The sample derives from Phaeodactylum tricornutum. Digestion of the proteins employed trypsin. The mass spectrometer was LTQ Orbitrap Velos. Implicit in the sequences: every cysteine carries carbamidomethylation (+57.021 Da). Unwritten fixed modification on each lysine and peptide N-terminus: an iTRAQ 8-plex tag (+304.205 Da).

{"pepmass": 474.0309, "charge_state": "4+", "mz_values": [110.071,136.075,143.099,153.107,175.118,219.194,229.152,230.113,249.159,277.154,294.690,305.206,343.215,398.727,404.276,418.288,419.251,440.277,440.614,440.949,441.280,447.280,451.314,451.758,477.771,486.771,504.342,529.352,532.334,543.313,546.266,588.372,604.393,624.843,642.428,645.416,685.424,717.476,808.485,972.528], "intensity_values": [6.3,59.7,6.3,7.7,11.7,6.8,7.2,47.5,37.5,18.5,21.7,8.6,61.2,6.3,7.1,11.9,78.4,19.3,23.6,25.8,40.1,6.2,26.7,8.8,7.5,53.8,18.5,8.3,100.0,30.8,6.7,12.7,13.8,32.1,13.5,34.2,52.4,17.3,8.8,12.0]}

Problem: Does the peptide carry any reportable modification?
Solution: No modifications to list.

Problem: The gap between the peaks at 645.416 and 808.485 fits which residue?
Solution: Between the peaks lies a gap of 163.069, matching tyrosine (Y), for which the residue mass is 163.063.

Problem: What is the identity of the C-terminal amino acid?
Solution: Lysine (K)

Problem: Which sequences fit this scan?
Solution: NLIYIASEPHK
Confidence: confident, 99%

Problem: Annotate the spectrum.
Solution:
- 110.071: imm. H
- 136.075: imm. Y
- 249.159: IY-CO internal
- 277.154: IY internal
- 294.690: y2++
- 343.215: y3++
- 398.727: y4-H2O++
- 419.251: b1+
- 451.314: y1+
- 477.771: y6-H2O++
- 486.771: y6++
- 504.342: a2+
- 532.334: b2+
- 543.313: y7++
- 588.372: y2+
- 624.843: y8++
- 645.416: b3+
- 685.424: y3+
- 808.485: b4+
- 972.528: y6+

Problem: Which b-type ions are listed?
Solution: b1, b2, b3 and b4.

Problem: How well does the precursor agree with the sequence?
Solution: From the calculated m/z, 474.0318, an error of -1.9 ppm follows.

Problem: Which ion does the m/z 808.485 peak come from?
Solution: m/z 808.485 is assigned as b4+, that is, the first 4 residues (NLIY), charge 1+.